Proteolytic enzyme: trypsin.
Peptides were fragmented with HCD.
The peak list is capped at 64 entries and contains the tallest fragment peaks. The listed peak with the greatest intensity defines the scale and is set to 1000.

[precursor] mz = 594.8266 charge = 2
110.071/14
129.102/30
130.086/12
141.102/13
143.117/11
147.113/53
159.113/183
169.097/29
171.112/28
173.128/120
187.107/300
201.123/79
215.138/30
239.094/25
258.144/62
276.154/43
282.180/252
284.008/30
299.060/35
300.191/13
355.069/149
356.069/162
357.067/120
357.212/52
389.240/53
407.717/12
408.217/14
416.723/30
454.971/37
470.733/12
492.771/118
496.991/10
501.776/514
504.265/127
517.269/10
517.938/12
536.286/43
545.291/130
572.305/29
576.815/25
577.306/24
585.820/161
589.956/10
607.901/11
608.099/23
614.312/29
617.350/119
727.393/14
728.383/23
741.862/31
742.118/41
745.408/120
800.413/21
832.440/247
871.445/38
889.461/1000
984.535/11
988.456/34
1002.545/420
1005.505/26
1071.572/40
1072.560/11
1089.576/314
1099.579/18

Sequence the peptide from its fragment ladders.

The 2+ precursor at m/z 594.8266 corresponds to a neutral mass of 1187.639 Da.

The y ladder begins at 19.018 (water plus a proton) and is read from the C-terminus:
y1 147.113: +128.095 = K
y2 276.154: +129.041 = possibly E
y3 389.240: +113.086 = L/I
y4 504.265: +115.025 = D
y5 617.350: +113.085 = L/I
y6 745.408: +128.058 = Q
y7 832.440: +87.032 = S
y8 889.461: +57.021 = G
y9 1002.545: +113.084 = L/I
y10 1089.576: +87.031 = S
Remainder from the last y ion to MH+: 99.07 = V

b ions, from the N-terminus, starting at a proton (1.007):
b2 187.107: +186.100 = a gap that may be S + V (this step gives no order)
b3 300.191: +113.084 = L/I
b4 357.212: +57.021 = G
b6 572.305: +215.093 = a gap that may be N + T, or Q + S (this step gives no order)
b8 800.413: +228.108 = a gap that may be D + L/I, or E + V, or M + P (this step gives no order)
Gap from the last b ion to MH+ - H2O: 370.22 = a stretch of undetermined residues

Combined: VSLGSQLDL<gap 129.041>K. These steps give only the mass of each gap. L = Leu or Ile.

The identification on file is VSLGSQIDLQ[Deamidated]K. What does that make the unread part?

129.041: Q[Deamidated], 129.043 by calculation
The peptide's calculated mass is 1187.640 Da.

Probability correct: 0.99
Marked peaks: 889.461 [y8]; 501.776 [y9²⁺]; 1002.545 [y9]; 1089.576 [y10]; 187.107 [b2]; 282.180 [b3-H2O]; 832.440 [y7]; 159.113 [a2]; 585.820 [prec-H2O²⁺]; 545.291 [y10²⁺]; 504.265 [y4]; 745.408 [y6]; 173.128 [SL-CO internal]; 617.350 [y5]; 492.771 [y9-H2O²⁺]; 201.123 [SL internal]; 258.144 [y2-H2O]; 389.240 [y3]; 147.113 [y1]; 357.212 [b4]; 536.286 [y10-H2O²⁺]; 276.154 [y2]; 1071.572 [y10-H2O]; 871.445 [y8-H2O]; 129.102 [y1-H2O]; 416.723 [y7²⁺]; 169.097 [b2-H2O]; 572.305 [b6]; 171.112 [LG internal]; 728.383 [y6-NH3]; 800.413 [b8]; 727.393 [y6-H2O]; 300.191 [b3]; 130.086 [y1-NH3]; 407.717 [y7-H2O²⁺]; 984.535 [y9-H2O]; 143.117 [LG-CO internal]